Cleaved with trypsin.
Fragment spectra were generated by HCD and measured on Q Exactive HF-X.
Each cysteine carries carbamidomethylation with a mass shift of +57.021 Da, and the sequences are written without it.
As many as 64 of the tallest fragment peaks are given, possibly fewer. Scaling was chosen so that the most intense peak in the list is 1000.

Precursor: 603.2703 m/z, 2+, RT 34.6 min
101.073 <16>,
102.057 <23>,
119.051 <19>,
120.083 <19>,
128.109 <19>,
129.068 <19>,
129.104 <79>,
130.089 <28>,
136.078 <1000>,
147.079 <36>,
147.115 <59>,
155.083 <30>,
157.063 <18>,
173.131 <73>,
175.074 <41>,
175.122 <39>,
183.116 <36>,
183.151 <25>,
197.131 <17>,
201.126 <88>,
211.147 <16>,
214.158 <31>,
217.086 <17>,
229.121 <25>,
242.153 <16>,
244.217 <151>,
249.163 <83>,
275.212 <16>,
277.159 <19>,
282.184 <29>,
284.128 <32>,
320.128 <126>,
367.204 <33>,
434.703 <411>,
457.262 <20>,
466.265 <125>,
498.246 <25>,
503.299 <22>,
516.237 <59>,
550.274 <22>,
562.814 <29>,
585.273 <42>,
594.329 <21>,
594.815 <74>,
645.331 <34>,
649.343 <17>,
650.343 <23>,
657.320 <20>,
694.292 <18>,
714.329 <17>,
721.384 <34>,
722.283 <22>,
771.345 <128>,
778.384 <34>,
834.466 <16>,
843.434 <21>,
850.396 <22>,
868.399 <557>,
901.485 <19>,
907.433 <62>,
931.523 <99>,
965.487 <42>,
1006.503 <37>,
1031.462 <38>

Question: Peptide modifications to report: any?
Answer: None to report.

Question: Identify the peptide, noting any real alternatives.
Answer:
1. SSYPGESMGYK 0.99

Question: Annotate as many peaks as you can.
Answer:
mz,ion
136.08,imm(Y)
868.40,y(8)
434.70,y(8)²⁺
771.35,y(7)
320.13,b(3)-H2O
129.10,y(1)-H2O
147.12,y(1)
516.24,y(9)²⁺
585.27,y(5)
175.07,b(2)
1031.46,y(9)
147.08,a(2)
367.20,y(3)
284.13,internal PGE
155.08,internal PG
130.09,y(1)-NH3
498.25,y(4)
102.06,imm(E)
850.40,y(8)-H2O
157.06,b(2)-H2O
714.33,y(6)
217.09,internal ES
Another precursor seems to contribute: VTVEEVNAAM[+15.9949]K (2+), giving b(2) 201.13, y(5) 550.27, y(6) 649.34, y(7) 778.38, y(8) 907.43, y(9) 1006.50